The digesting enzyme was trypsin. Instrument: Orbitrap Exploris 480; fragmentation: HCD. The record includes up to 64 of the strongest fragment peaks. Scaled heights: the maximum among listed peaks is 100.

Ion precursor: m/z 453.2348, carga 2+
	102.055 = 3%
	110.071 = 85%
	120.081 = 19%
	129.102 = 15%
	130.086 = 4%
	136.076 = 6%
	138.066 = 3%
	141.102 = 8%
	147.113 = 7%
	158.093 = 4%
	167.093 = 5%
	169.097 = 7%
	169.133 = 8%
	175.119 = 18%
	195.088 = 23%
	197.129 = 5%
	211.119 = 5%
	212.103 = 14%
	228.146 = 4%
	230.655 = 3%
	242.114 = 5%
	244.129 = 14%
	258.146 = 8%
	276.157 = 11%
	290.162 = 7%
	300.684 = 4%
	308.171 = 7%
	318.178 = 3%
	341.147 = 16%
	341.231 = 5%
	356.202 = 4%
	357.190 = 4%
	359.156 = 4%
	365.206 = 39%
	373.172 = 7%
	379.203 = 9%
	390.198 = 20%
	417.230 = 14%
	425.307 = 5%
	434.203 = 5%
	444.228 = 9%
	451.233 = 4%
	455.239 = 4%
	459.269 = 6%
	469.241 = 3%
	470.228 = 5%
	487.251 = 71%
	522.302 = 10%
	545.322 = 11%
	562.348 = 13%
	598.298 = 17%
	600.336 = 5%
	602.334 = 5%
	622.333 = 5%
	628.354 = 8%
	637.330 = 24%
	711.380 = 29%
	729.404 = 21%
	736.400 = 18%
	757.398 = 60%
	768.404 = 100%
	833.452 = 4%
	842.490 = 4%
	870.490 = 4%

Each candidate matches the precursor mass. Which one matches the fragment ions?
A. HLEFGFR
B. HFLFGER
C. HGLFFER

Candidate C. How many b and y ions match? 3 for A, 2 for B and 8 for C.

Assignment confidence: 99%
Peak assignments: y1 at 175.119; y3 at 451.233; y4 at 598.298; y5 at 711.380; y6 at 768.404; b2 at 195.088; b3 at 308.171; b4 at 455.239; y1-NH3 at 158.093; y3-NH3 at 434.203; b3-H2O at 290.162; a2 at 167.093; precursor-H2O++ at 444.228; internal GLF at 318.178; immonium E at 102.055; immonium H at 110.071; immonium F at 120.081
Probable second peptide in the scan: APVDSFIR [z=2] - b2 at 169.097; b5 at 470.228; y4 at 522.302; y5 at 637.330; y6 at 736.400; y7 at 833.452